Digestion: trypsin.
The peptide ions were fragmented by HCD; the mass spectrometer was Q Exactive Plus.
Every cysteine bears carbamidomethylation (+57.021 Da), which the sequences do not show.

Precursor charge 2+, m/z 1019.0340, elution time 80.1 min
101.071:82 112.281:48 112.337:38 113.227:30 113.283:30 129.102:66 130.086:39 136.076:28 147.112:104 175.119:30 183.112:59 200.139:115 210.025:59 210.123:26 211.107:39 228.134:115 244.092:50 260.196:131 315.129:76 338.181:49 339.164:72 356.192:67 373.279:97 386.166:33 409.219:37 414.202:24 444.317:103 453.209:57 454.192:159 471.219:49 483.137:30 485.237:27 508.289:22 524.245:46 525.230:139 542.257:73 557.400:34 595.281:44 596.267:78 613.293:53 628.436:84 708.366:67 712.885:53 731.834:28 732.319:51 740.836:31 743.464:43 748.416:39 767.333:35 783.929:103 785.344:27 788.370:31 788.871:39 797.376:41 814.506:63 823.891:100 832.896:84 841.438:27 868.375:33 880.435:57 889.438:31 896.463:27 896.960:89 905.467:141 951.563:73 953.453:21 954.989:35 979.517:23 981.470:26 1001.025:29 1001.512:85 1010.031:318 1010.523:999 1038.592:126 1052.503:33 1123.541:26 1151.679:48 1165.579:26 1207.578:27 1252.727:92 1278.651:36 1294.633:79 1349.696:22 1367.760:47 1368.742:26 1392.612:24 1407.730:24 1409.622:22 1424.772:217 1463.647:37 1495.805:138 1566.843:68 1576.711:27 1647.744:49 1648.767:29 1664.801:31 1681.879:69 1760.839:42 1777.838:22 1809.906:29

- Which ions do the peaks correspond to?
  101.07: a1
129.10: y1-H2O
130.09: y1-NH3
147.11: y1
200.14: a2
210.12: b2-H2O
211.11: b2-NH3
228.13: b2
244.09: internal QD
260.20: y2
315.13: internal QDA
338.18: b3-H2O
339.16: b3-NH3
356.19: b3
373.28: y3
386.17: internal QDAA
409.22: internal LSHA
444.32: y4
453.21: b4-H2O
454.19: b4-NH3
471.22: b4
524.25: b5-H2O
525.23: b5-NH3
542.26: b5
557.40: y5
595.28: b6-H2O
596.27: b6-NH3
613.29: b6
628.44: y6
712.89: y14^2+
731.83: b15-H2O^2+
732.32: b15-NH3^2+
740.84: b15^2+
743.46: y7
748.42: y15^2+
767.33: b8-H2O
783.93: y16^2+
785.34: b8
788.37: b16-H2O^2+
788.87: b16-NH3^2+
797.38: b16^2+
814.51: y8
823.89: b17-H2O^2+
832.90: b17^2+
841.44: y17^2+
868.38: b9-H2O
880.44: b18-H2O^2+
889.44: b18^2+
896.46: y18-H2O^2+
896.96: y18-NH3^2+
905.47: y18^2+
951.56: y9
981.47: b10-H2O
1010.03: p-H2O^2+
1010.52: p-NH3^2+
1038.59: y10
1151.68: y11
1252.73: y12
1367.76: y13
1392.61: b14-NH3
1407.73: y14-NH3
1409.62: b14
1424.77: y14
1463.65: b15-NH3
1495.81: y15
1566.84: y16
1576.71: b16-NH3
1647.74: b17-NH3
1664.80: b17
1681.88: y17
1760.84: b18-NH3
1809.91: y18

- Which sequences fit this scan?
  {"QVQDAAGDTLSHADALALIK": "99%"}